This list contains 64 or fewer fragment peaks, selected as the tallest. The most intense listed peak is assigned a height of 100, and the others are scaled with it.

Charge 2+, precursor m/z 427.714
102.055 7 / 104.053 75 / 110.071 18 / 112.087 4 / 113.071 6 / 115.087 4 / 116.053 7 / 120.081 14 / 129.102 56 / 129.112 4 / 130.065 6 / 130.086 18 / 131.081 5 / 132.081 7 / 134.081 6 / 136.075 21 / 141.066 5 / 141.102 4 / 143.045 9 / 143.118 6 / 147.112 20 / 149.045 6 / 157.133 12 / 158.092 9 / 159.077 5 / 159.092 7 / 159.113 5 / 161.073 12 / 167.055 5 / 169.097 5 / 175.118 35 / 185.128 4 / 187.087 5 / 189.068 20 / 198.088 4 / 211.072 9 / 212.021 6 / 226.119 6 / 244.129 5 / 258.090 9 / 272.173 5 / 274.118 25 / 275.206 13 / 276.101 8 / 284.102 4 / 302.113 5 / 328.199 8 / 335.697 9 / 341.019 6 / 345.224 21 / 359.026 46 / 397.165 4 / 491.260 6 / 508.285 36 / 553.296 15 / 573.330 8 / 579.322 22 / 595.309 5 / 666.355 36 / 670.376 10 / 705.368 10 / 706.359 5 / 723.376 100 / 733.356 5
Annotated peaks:
104.053,M immonium
112.087,R-NH3 immonium
129.112,R immonium
131.081,int. SA-CO
136.075,Y immonium
141.066,int. SA-H2O
158.092,y(1)-NH3
159.077,int. SA
161.073,a(2)
175.118,y(1)
189.068,b(2)
258.090,b(3)-H2O
276.101,b(3)
328.199,y(3)-NH3
345.224,y(3)
491.260,y(4)-NH3
508.285,y(4)
579.322,y(5)
666.355,y(6)
705.368,y(7)-H2O
723.376,y(7)
Best candidate: MGSAYGIR - very high, 99%
PTMs: none | Chemical formula: C36H59N11O11S | Share of listed intensity explained: 51% | Residues whose order the peaks leave open: G6-I7

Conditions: Proteins were digested with trypsin. What were the spectra measured on? Q Exactive HF.